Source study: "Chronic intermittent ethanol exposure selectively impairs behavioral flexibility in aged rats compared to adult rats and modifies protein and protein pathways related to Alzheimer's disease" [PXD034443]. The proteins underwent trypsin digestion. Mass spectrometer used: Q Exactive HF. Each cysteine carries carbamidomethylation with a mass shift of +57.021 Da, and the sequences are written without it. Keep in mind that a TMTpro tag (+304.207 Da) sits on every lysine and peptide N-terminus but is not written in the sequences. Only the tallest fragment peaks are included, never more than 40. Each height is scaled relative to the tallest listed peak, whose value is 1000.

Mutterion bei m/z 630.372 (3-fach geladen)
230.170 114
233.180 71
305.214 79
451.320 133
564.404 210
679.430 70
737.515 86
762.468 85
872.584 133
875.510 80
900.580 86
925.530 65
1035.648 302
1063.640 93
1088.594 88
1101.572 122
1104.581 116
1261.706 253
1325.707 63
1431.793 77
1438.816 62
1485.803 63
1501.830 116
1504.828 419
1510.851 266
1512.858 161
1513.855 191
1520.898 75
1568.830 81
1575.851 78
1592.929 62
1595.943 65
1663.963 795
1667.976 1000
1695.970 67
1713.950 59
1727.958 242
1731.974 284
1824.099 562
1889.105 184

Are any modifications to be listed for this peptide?
Yes, the peptide has oxidation on M4.

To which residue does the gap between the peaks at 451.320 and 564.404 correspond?
Gap: 113.084 | Match: leucine or isoleucine (L/I) | Residue mass: 113.084

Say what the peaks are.
451.320 y1 +K
564.404 y2 +L
679.430 y3 +D
737.515 b1 +K
900.580 b2 +Y
1063.640 b3 +Y
1325.707 b5 +M[Oxidation]D
762.468 y4-CH4SO
925.530 y5-CH4SO
1088.594 y6-CH4SO
1261.706 b5-CH4SO
872.584 a2
1035.648 a3
1889.105 parent
305.214 intact tag

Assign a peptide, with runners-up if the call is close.
KYYM[Oxidation]DLK
Chance of being right: 99%
Not ruled out: none

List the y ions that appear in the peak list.
y1, y2 and y3.

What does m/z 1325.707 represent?
The peak at m/z 1325.707 comes from b5, that is, the first 5 residues (KYYMD), charge 1+.